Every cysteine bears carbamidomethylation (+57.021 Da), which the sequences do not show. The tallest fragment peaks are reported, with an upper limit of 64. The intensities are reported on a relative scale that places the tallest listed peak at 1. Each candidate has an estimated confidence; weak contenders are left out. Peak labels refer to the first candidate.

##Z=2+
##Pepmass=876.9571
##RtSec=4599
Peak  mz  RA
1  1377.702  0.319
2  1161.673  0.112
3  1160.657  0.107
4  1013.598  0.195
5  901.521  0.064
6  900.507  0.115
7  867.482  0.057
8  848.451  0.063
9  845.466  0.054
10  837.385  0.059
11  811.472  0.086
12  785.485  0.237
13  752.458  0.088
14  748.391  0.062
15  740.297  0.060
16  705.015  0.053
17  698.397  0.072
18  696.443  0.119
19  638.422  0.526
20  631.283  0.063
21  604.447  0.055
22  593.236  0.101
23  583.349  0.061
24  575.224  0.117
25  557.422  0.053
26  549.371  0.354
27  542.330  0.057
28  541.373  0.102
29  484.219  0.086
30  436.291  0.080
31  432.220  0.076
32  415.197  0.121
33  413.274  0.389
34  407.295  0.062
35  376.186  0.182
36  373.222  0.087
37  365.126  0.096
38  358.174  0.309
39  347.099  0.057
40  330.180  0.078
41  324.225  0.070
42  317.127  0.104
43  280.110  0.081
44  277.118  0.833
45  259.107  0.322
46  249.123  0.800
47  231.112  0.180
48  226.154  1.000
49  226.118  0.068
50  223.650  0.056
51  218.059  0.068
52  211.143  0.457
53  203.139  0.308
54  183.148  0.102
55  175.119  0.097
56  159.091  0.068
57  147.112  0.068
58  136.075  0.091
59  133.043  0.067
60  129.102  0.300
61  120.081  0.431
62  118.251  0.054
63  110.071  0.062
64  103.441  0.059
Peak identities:
203.139 → y2
413.274 → y4
541.373 → y5
638.422 → y6
785.485 → y7
900.507 → y8
1013.598 → y9
1160.657 → y10
1377.702 → y12
277.118 → b2
376.186 → b3
593.236 → b5
740.297 → b6
259.107 → b2-H2O
358.174 → b3-H2O
415.197 → b4-H2O
575.224 → b5-H2O
249.123 → a2
183.148 → internal-PL-CO
211.143 → internal-PL
218.059 → internal-GC
226.154 → internal-PK
317.127 → internal-VGC
324.225 → internal-PLI
365.126 → internal-GCF
373.222 → internal-FPK
436.291 → internal-PKPL
549.371 → internal-PKPLI
120.081 → immonium F
133.043 → immonium C(cam)
ID: EFVGCFIDFPKPLIA [99%]
Modifications: only the fixed ones
Formula: C85H125N17O21S
Mass error: +2.3 ppm
Bond coverage: 10 of 14
Source protein: Enoyl-CoA delta isomerase 2 (ECI2, O75521)
Residues: 226-240
Neutral mass: 1751.900 Da
Order not shown by the fragments: E1-F2, G4-C5, P12-L13, I14-A15

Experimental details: The sample originates from Homo sapiens. Sample conditions: material: ejaculated spermatozoa. Peptides were fragmented with HCD.